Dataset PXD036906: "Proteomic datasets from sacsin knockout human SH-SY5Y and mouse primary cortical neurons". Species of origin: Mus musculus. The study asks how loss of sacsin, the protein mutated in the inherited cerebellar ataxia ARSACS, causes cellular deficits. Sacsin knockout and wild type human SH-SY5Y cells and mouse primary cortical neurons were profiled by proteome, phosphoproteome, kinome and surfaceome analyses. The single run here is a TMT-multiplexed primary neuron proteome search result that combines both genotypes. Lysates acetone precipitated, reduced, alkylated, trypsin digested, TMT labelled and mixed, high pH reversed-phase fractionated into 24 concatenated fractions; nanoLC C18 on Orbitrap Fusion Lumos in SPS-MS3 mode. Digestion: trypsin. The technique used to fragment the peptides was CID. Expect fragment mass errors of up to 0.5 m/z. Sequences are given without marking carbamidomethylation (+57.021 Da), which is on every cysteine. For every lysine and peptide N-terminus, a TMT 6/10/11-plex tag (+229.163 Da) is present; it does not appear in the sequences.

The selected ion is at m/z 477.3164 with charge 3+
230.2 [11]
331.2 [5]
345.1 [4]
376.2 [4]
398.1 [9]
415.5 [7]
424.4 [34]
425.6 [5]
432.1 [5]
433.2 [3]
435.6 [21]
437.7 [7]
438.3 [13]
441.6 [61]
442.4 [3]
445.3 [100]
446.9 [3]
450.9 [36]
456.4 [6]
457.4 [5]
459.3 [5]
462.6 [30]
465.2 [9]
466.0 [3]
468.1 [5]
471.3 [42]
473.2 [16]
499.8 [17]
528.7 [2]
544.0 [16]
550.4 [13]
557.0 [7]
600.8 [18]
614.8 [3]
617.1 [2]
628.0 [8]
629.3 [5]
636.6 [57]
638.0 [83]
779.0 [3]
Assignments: 376.2 (y(1) +K); 473.2 (y(2) +P); 450.9 (y(4)++ +AK); 499.8 (y(5)++ +P); 550.4 (y(6)++ +T); 331.2 (b(1) +T); 432.1 (b(2) +T); 471.3 (parent-H2O+++)
Rank 1: TTPAKPK (confidence 99%)
Modifications: only the fixed ones; Molecular formula: C57[13C]12H119N12[15N]3O16; Precursor error: +0.1 ppm; Explained intensity: 20%; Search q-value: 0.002; Source protein: Cytospin-B (Specc1, Q5SXY1); Neutral mass: 1428.927 Da; Order not fixed by the main ion series: A4-K5